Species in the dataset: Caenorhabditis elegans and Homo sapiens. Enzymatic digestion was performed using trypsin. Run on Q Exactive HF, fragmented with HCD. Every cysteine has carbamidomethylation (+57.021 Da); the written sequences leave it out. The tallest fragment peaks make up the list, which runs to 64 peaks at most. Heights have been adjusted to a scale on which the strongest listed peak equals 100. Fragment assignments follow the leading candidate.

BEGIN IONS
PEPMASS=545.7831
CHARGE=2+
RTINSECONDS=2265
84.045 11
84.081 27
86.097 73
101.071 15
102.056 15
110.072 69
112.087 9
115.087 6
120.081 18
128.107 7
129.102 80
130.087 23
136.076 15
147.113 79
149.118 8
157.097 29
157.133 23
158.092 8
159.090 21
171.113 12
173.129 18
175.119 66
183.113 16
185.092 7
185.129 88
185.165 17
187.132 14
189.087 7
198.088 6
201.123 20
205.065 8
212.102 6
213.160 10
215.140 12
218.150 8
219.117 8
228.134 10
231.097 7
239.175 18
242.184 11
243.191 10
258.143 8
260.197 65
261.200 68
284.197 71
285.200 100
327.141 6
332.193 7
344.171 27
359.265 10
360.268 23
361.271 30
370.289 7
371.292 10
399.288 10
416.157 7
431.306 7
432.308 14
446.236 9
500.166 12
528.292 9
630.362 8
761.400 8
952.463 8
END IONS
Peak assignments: {"147.113": "y1 +K", "332.193": "y3 +GQ", "446.236": "y4 +N", "630.362": "y6 +AI", "761.400": "y7 +M", "201.123": "b2 +VT", "129.102": "y1-H2O", "130.087": "y1-NH3", "258.143": "y2-NH3", "183.113": "b2-H2O", "173.129": "a2", "84.045": "immonium E-H2O", "84.081": "immonium K-NH3", "86.097": "immonium L/I", "101.071": "immonium Q", "102.056": "immonium E"}
Top candidate: VTEMAINGQK (99%)
Modifications: none
Formula: C45H79N13O16S
Explained intensity: 29%
Cleavages seen: 6 of 9
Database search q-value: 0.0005
Protein: Serine palmitoyltransferase 1 (sptl-1, P91079)
Organism: Caenorhabditis elegans
Measured neutral mass: 1089.552 Da
Order not shown by the fragments: V1-T2, A5-I6, G8-Q9